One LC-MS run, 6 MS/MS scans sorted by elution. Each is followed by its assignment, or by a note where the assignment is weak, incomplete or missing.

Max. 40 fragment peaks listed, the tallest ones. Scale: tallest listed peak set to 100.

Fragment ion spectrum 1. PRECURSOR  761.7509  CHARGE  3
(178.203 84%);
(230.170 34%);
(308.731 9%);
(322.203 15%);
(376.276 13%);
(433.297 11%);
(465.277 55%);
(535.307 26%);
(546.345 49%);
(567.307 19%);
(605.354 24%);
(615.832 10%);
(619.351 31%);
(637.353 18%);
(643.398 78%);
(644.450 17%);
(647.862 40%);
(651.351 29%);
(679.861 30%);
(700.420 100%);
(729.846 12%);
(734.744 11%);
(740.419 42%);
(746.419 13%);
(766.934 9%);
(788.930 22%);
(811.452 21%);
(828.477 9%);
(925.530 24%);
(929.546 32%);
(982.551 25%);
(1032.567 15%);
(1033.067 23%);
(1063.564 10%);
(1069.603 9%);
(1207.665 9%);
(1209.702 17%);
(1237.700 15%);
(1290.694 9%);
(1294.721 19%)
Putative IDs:
1) [TMT6plex]-GK[TMT6plex]P[Oxidation]GDM[Oxidation]GPAGPQGPP[Oxidation]GK[TMT6plex]: 0.70
2) other: 0.30
Measured neutral mass: 2282.231 Da
Peak labels: 230.17 cleaved tag | 322.20 y4(2+) | 376.28 y1 | 433.30 y2 | 465.28 b5(2+) | 546.35 y3 | 567.31 b7(2+) | 615.83 b8(2+) | 643.40 y4 | 644.45 b2 | 651.35 b9(2+) | 679.86 b10(2+) | 700.42 y5 | 740.42 p-CH4SO(3+) | 811.45 y6-NH3 | 828.48 y6 | 925.53 y7 | 929.55 b5 | 982.55 y8 | 1069.60 b7-CH4SO | 1207.67 y11 | 1237.70 b9-CH4SO | 1290.69 y12-CH4SO | 1294.72 b10-CH4SO

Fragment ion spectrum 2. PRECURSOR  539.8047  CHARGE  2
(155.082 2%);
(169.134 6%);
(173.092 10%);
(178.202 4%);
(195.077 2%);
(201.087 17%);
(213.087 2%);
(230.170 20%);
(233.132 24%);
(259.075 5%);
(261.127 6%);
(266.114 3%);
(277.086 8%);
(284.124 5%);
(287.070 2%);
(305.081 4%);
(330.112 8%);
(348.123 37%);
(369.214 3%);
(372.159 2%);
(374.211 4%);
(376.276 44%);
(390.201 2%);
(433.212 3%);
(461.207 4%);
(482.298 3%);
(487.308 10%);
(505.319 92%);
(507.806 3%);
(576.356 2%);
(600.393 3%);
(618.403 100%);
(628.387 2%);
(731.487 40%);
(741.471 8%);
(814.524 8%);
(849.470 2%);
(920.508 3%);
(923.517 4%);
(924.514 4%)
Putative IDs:
1) AEM[Oxidation]IIEK[TMT6plex]: 0.99
Molecular formula: C44[13C]4H84N9[15N]O15S; Theoretical neutral mass: 1077.5943 Da; Measured neutral mass: 1077.595 Da
Peak labels: 173.09 a2 | 201.09 b2 | 230.17 cleaved tag | 233.13 int(M[Oxidation]I-CO) | 259.08 int(EM[Oxidation]-H2O) | 261.13 int(M[Oxidation]I) | 277.09 int(EM[Oxidation]) | 284.12 b3-CH4SO | 330.11 b3-H2O | 348.12 b3 | 374.21 int(M[Oxidation]II) | 376.28 y1 | 433.21 a4 | 461.21 b4 | 487.31 y2-H2O | 505.32 y2 | 507.81 p-CH4SO(2+) | 600.39 y3-H2O | 618.40 y3 | 731.49 y4 | 814.52 y5-CH4SO

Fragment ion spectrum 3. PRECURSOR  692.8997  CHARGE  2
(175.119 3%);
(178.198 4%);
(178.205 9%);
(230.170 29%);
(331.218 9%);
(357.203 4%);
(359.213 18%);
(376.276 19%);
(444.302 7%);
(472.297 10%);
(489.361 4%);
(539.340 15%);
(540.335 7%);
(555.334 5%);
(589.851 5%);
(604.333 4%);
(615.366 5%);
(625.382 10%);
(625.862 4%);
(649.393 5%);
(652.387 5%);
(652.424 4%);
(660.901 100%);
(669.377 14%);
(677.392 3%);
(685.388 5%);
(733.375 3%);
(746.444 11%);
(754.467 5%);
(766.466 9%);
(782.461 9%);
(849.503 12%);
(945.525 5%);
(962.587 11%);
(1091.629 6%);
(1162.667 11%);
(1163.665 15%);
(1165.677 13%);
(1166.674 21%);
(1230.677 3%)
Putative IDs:
1) [TMT6plex]-ELM[Oxidation]NIYK[TMT6plex]: 0.99
Molecular formula: C57[13C]8H107N11[15N]2O17S; Theoretical neutral mass: 1383.7838 Da; Measured neutral mass: 1383.785 Da
Peak labels: 230.17 cleaved tag | 331.22 a1 | 359.21 b1 | 376.28 y1 | 444.30 a2 | 472.30 b2 | 539.34 y2 | 555.33 b3-CH4SO | 652.42 y3 | 660.90 p-CH4SO(2+) | 669.38 b4-CH4SO | 733.38 b4 | 766.47 y4 | 782.46 b5-CH4SO | 849.50 y5-CH4SO | 945.53 b6-CH4SO | 962.59 y6-CH4SO

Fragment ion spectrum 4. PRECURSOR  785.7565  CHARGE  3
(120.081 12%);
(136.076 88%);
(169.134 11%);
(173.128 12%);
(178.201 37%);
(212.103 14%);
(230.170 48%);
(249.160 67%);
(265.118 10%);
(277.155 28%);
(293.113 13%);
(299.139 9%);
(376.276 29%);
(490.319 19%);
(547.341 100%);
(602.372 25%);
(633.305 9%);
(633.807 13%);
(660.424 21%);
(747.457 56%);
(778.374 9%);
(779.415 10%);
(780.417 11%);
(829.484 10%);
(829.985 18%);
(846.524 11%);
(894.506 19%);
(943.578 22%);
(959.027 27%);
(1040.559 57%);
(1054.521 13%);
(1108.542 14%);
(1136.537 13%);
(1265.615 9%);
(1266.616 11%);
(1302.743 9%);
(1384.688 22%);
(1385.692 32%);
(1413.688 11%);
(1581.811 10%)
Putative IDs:
1) LYYEESLRPNFPVSIGNK[TMT6plex]: 0.99
Molecular formula: C106[13C]4H168N25[15N]O31; Theoretical neutral mass: 2354.2473 Da; Measured neutral mass: 2354.248 Da
Peak labels: 120.08 imm. F | 136.08 imm. Y | 212.10 int(PN) | 230.17 cleaved tag | 249.16 a2 | 265.12 int(YE-CO) | 277.16 b2 | 293.11 int(YE) | 376.28 y1 | 490.32 y2 | 547.34 y3 | 660.42 y4 | 747.46 y5 | 829.48 y13(2+) | 829.99 y13(2+) M+1 | 846.52 y6 | 943.58 y7 | 1054.52 b8 | 1265.62 b10 | 1266.62 b10 M+1

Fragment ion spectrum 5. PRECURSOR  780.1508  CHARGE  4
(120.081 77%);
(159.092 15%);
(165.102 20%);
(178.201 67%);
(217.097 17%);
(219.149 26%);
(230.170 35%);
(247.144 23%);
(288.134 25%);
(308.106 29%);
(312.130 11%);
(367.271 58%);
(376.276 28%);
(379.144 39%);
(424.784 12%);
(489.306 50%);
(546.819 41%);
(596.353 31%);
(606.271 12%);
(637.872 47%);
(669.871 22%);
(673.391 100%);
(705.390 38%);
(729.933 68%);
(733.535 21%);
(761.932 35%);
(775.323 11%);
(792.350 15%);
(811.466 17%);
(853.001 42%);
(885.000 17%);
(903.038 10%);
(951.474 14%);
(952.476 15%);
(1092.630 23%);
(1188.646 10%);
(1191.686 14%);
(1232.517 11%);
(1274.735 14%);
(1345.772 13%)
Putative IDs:
1) FC[Carbamidomethyl]ALNWENQSVFVLAM[Oxidation]VDEDK[TMT6plex]K[TMT6plex]: 0.99
Molecular formula: C134[13C]8H219N31[15N]2O41S2; Theoretical neutral mass: 3116.5717 Da; Measured neutral mass: 3116.574 Da
Peak labels: 120.08 imm. F | 159.09 imm. W | 219.15 int(VF-CO) | 230.17 cleaved tag | 247.14 int(VF) | 308.11 b2 | 367.27 y2(2+) | 376.28 y1 | 379.14 b3 | 424.78 y3(2+) | 489.31 y4(2+) | 546.82 y5(2+) | 596.35 y6(2+) | 606.27 b5 | 637.87 y7-CH4SO(2+) | 669.87 y7(2+) | 673.39 y8-CH4SO(2+) | 705.39 y8(2+) | 729.93 y9-CH4SO(2+) | 733.54 y2 | 761.93 y9(2+) | 775.32 b6-NH3 | 792.35 b6 | 811.47 y10(2+) | 853.00 y11-CH4SO(2+) | 885.00 y11(2+) | 1092.63 y5 | 1232.52 b10-H2O | 1274.74 y7-CH4SO | 1345.77 y8-CH4SO

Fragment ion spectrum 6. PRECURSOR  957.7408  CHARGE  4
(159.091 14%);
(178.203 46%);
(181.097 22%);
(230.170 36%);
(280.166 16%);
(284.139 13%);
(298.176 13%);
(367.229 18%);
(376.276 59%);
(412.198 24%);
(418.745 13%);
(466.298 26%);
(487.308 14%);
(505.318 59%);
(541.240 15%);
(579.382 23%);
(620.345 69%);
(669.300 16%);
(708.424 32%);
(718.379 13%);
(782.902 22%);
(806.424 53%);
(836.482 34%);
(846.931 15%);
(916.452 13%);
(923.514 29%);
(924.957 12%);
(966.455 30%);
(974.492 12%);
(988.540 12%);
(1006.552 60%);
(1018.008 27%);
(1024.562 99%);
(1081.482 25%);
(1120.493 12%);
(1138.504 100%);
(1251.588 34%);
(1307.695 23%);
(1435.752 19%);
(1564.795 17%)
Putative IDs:
1) [TMT6plex]-HVLEQSTPWQEQSSVSLPTVLLGDC[Carbamidomethyl]WDEK[TMT6plex] selected as M+1: 0.98
Molecular formula: C164[13C]8H266N40[15N]2O54S; Theoretical neutral mass: 3825.9289 Da; Measured neutral mass: 3826.934 Da (M+1 peak)
Peak labels: 159.09 imm. W | 230.17 cleaved tag | 280.17 int(SLP-H2O) | 284.14 int(PW) | 298.18 int(SLP) | 367.23 b1 | 376.28 y1 | 412.20 int(PWQ) | 418.75 b5(2+) | 466.30 b2 | 487.31 y2-H2O | 505.32 y2 | 541.24 y6(2+) | 579.38 b3 | 620.35 y3 | 669.30 int(PWQEQ) | 708.42 b4 | 718.38 b10(2+) | 782.90 b11(2+) | 806.42 y4 | 836.48 b5 | 846.93 b12(2+) | 923.51 b6 | 924.96 b14-H2O(2+) | 966.46 y5 | 974.49 b15-H2O(2+) | 1006.55 b7-H2O | 1018.01 b16-H2O(2+) | 1024.56 b7 | 1081.48 y6 | 1120.49 y7-H2O | 1138.50 y7 | 1251.59 y8 | 1307.70 b9 | 1435.75 b10 | 1564.80 b11

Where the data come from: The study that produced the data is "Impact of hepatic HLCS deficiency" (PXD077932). Sample: Mus musculus. Digestion enzyme: trypsin. Mass spectrometer Orbitrap Fusion Lumos, fragmentation HCD.